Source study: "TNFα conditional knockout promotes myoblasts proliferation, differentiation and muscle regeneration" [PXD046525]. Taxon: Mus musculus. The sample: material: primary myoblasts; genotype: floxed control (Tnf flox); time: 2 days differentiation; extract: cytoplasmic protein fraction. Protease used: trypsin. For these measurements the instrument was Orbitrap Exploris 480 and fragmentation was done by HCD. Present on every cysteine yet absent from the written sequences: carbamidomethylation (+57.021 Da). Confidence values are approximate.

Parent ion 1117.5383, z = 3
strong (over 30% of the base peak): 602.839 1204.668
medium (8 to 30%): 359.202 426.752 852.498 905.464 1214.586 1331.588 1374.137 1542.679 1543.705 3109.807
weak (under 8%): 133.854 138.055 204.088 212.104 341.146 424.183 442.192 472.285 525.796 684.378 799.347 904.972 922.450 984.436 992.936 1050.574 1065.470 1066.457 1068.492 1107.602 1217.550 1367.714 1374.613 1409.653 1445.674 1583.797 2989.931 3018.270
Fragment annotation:
y3+ +PSR: 359.202
y4+ +L: 472.285
y8+: 852.498
y8++: 426.752
y10+ +PT: 1050.574
y10++: 525.796
y11+ +G: 1107.602
y12+ +P: 1204.668
y12++: 602.839
y13+ +Y: 1367.714
y13++: 684.378
y15+ +DT: 1583.797
y17++ +PQ: 904.972
b8+: 799.347
b12+: 1217.550
b13+ +N: 1331.588
b15+ +PN: 1542.679
b11-H2O+: 1068.492
b20-NH3++: 1065.470
NP internal: 212.104
PQD internal: 341.146
PQDT internal: 442.192
Peptide call: TSSDSALHTSVMNPNPQDTYPGPTPPSVLPSR
Est. probability: 0.90
PTMs: none
Precursor error: +1.4 ppm
Share of listed intensity explained: 71%
Protein match: CREB-regulated transcription coactivator 2 (Crtc2, Q3U182)
Taxon: Mus musculus
Residues the ladder does not order: T1-H8, T9-M12, P14-N15, P16-Q17, D18-T19, P23-T24, P25-V28, P30-R32